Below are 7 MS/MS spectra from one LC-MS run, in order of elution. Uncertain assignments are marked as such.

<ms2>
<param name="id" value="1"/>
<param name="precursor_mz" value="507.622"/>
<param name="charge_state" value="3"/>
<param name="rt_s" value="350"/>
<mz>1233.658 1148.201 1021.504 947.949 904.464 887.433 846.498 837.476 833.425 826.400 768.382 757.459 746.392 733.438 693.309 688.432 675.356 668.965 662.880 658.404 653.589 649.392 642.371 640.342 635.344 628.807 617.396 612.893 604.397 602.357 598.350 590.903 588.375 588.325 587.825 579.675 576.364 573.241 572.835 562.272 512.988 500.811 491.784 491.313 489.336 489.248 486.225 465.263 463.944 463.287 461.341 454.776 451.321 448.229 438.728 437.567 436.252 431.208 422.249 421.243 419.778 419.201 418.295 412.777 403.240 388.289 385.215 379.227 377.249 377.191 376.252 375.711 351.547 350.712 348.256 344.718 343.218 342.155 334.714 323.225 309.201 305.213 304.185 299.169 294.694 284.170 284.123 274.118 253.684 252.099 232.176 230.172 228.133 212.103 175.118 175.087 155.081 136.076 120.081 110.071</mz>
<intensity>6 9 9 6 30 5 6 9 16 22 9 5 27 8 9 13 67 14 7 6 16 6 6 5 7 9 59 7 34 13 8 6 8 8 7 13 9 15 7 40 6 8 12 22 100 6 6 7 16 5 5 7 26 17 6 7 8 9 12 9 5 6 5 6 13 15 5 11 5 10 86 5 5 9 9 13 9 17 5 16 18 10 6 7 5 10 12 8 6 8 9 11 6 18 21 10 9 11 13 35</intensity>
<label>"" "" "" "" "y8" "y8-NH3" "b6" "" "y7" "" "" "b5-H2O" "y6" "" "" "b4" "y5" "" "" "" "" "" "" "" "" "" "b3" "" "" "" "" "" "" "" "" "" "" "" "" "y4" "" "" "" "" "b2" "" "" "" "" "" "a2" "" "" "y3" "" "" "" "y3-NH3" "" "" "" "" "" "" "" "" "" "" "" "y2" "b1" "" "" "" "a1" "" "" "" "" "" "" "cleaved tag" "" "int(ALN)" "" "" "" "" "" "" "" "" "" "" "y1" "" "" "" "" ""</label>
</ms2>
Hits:
1. [TMTpro]-ALQASALNAW[Oxidation]R	fairly high
Bond coverage: 10 of 10
Order taken from the database: none

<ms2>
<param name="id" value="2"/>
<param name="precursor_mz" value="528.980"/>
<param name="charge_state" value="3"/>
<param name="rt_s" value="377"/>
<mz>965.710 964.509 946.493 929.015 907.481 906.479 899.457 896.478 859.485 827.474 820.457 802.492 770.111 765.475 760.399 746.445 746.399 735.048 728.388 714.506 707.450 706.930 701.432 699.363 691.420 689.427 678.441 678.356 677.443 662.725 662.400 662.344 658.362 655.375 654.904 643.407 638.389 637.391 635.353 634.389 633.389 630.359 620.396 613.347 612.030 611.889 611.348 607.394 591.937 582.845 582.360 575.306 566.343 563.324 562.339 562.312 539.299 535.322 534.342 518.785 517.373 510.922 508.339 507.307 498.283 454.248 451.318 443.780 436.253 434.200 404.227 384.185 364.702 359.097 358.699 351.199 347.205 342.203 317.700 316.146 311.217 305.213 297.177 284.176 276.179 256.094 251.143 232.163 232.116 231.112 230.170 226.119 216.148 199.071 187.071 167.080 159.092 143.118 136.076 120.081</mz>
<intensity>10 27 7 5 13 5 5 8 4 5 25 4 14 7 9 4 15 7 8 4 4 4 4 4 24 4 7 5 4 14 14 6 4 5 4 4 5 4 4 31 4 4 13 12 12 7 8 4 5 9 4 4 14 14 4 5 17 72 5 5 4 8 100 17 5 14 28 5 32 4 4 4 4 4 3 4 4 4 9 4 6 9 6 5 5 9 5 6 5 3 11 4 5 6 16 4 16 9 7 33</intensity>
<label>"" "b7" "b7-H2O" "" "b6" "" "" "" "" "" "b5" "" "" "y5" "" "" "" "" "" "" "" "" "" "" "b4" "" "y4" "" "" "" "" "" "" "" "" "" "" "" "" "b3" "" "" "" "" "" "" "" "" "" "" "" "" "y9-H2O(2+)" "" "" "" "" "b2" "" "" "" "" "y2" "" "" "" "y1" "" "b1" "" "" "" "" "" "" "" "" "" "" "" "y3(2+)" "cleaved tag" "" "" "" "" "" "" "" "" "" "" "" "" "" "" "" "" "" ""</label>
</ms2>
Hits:
1. [TMTpro]-MVVGESGLGK[TMTpro]	high
Bond coverage: 9 of 9
Cleavage: one end was not made by the enzyme
Order taken from the database: none

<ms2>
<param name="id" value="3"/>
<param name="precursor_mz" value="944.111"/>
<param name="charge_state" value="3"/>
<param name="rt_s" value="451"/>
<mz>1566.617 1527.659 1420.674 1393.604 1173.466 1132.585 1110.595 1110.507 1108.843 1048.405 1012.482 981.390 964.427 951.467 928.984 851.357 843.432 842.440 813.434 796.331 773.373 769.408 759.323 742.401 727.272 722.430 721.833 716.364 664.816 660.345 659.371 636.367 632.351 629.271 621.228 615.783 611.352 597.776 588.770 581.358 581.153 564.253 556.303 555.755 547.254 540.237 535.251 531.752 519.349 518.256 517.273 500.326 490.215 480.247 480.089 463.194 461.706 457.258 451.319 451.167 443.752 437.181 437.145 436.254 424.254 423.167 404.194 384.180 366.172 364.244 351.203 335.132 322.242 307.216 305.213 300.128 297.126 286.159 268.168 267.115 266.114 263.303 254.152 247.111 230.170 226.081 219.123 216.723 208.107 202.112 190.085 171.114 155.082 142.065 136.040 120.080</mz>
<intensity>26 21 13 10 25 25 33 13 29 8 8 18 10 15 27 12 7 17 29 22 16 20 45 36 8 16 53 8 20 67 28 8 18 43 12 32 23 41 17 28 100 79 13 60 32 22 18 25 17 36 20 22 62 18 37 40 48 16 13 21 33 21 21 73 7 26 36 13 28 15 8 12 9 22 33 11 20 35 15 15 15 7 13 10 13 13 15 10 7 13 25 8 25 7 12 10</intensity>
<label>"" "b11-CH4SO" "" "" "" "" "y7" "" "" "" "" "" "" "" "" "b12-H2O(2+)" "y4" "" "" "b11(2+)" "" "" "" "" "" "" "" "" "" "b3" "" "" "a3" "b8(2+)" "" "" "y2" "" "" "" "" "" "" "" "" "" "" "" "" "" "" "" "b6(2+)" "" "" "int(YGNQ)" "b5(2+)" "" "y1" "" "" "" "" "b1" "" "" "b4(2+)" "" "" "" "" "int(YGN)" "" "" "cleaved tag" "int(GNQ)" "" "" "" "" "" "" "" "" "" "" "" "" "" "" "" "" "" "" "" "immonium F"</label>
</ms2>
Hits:
1. [TMTpro]-MHSM[Oxidation]N[Deamidated]GFMYGNQPGLTMC[Carbamidomethyl]K[TMTpro] with an M+1 precursor	low

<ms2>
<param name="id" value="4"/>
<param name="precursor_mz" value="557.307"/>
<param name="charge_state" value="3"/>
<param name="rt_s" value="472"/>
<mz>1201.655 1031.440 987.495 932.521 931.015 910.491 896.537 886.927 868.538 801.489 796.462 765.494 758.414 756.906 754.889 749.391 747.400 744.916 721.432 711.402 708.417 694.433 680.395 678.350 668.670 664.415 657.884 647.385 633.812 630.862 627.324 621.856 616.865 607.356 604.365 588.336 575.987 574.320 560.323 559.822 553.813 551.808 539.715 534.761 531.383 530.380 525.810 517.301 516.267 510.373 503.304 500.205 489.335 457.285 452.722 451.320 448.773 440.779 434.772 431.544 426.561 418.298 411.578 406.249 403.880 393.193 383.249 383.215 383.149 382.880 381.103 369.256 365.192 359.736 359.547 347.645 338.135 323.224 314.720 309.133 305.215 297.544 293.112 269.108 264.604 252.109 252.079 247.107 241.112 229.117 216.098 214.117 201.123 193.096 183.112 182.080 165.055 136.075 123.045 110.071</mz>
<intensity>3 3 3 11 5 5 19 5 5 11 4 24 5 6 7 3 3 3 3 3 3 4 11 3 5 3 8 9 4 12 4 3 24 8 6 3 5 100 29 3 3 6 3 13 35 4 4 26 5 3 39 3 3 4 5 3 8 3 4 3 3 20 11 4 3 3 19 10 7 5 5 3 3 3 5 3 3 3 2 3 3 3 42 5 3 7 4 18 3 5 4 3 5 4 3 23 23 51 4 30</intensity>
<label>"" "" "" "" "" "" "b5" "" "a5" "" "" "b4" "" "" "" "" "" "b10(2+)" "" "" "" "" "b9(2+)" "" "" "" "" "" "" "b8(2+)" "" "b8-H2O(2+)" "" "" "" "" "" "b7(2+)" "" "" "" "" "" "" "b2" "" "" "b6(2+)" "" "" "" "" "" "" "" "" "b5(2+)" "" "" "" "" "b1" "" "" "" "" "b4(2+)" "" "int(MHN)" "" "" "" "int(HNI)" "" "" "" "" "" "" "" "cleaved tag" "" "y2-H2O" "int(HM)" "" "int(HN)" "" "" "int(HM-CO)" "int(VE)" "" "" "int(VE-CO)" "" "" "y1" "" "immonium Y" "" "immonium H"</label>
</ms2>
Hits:
1. [TMTpro]-LLPHMHNIVEY	high
Bond coverage: 9 of 10
Cleavage: one end was not made by the enzyme
Order taken from the database: P3-H4

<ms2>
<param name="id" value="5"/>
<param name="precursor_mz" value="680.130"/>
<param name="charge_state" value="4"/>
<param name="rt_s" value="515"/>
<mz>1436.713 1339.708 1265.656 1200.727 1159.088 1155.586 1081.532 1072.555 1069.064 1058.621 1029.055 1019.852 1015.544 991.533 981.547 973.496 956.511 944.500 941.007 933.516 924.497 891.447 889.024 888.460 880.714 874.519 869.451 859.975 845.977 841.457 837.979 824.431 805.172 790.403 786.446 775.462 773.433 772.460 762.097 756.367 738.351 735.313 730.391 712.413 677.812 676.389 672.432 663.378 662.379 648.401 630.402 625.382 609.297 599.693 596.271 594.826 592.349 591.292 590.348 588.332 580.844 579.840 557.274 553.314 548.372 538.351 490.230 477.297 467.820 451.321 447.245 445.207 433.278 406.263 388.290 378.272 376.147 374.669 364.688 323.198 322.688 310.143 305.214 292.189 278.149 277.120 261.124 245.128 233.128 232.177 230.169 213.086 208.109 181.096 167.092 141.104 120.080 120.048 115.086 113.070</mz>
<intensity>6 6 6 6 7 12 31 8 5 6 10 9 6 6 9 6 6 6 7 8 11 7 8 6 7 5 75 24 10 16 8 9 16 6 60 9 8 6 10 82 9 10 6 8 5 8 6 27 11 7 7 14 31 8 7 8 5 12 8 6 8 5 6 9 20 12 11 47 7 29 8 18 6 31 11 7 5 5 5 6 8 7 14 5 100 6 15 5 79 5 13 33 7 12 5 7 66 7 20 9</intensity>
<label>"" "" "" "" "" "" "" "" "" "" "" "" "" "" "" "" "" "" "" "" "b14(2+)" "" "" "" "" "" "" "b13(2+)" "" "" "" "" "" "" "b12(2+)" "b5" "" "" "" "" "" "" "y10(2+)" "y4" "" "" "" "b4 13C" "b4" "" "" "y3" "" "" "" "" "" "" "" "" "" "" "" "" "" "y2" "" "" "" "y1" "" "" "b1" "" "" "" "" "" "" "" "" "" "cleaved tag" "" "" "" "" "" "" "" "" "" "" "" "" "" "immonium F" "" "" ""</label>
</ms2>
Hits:
1. [TMTpro]-QASALIDRPAPFFERSSSK[TMTpro] with an M+2 precursor	fairly high
Bond coverage: 11 of 18
Order taken from the database: A2-A4, I6-P9, A10-F12

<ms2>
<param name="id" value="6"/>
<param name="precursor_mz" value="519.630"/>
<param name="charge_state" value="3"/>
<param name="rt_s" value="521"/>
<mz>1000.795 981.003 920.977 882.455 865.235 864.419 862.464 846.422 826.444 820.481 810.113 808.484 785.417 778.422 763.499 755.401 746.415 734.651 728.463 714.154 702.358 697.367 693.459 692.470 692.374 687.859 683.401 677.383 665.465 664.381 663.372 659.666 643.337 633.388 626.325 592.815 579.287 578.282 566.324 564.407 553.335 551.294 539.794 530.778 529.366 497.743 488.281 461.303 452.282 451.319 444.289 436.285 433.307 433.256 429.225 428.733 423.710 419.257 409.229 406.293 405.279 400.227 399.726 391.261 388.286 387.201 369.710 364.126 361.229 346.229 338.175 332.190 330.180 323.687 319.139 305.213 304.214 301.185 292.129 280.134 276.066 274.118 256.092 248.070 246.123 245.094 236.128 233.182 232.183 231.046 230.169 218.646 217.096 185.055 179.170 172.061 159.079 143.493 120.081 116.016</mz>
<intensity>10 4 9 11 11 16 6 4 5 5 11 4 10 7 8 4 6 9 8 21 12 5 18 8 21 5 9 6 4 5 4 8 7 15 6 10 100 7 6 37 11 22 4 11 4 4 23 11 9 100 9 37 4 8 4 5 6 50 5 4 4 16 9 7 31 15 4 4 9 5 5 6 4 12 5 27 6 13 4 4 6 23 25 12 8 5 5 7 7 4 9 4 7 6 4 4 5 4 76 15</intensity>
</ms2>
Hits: not identified

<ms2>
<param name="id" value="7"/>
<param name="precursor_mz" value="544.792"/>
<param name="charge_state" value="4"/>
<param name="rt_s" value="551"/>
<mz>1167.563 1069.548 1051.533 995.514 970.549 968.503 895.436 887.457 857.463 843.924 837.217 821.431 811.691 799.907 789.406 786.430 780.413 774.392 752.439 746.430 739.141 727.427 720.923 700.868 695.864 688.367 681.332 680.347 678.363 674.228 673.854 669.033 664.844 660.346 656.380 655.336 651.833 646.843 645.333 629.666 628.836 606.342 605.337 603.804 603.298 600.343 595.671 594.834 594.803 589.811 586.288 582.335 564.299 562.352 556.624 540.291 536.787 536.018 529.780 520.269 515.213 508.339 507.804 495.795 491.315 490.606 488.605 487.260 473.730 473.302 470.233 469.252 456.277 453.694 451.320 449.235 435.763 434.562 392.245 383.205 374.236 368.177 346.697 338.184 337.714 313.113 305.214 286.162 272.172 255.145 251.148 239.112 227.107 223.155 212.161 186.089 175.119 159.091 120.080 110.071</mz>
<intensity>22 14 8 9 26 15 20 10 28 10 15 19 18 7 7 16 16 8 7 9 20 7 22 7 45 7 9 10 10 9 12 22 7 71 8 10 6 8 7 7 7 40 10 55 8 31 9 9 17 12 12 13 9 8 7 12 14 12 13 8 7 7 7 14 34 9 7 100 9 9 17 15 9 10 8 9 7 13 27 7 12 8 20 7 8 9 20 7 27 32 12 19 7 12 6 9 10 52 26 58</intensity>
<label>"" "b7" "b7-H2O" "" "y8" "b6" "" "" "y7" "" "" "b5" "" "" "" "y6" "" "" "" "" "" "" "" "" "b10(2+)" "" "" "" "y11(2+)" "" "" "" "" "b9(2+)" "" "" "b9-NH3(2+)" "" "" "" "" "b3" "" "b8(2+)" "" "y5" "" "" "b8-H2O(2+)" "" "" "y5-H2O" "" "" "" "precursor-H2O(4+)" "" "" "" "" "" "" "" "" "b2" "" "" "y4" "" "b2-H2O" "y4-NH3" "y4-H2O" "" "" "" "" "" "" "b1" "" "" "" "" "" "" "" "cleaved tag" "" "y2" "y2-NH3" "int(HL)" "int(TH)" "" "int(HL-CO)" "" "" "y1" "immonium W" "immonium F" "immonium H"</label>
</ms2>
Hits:
1. [TMTpro]-SVDSQFTHLAWINTPR	high
Bond coverage: 13 of 15
Cleavage: one end was not made by the enzyme
Order taken from the database: S4-Q5, N13-T14

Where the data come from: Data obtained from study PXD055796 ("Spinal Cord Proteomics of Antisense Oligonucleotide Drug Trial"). Sample source (organism): Homo sapiens. The digest was prepared with trypsin. Instrument: Orbitrap Astral; fragmentation: HCD.